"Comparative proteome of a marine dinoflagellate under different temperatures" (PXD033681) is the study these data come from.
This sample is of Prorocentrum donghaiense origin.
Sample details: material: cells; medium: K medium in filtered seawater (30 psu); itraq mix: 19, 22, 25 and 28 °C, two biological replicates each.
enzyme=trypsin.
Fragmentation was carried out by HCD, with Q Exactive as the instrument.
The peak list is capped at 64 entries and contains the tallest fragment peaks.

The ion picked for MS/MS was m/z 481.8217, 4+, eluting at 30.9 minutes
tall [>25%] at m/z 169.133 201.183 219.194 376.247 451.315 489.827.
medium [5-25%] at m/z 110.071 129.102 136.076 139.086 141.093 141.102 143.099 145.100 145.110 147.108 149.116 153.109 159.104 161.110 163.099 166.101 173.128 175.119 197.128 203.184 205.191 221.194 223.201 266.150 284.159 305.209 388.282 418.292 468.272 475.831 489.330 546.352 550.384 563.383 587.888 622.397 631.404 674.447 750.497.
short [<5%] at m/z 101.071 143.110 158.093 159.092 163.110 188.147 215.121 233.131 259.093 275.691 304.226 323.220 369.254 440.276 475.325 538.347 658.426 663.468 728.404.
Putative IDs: {"[iTRAQ8plex]-ALGK[iTRAQ8plex]PVSLVK[iTRAQ8plex]": "confident"}
PTMs: an iTRAQ 8-plex tag on the N-terminus, an iTRAQ 8-plex tag on K4 and an iTRAQ 8-plex tag on K10
Chemical formula: C68[13C]21H158N21[15N]3O21
Theoretical neutral mass: 1923.2649 Da
Precursor mass error: -3.7 ppm
Bond coverage: 8 of 9
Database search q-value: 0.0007
Precursor neutral mass: 1923.258 Da
Stretches of unproven order: P5-V6
Peak identities: 266.15 is int(PVS-H2O); 275.69 is y2²⁺; 284.16 is int(PVS); 305.21 is cleaved tag; 376.25 is b1; 451.32 is y1; 489.33 is b2; 489.83 is b4²⁺; 546.35 is b3; 550.38 is y2; 587.89 is b6²⁺; 622.40 is b7-H2O²⁺; 631.40 is b7²⁺; 663.47 is y3; 750.50 is y4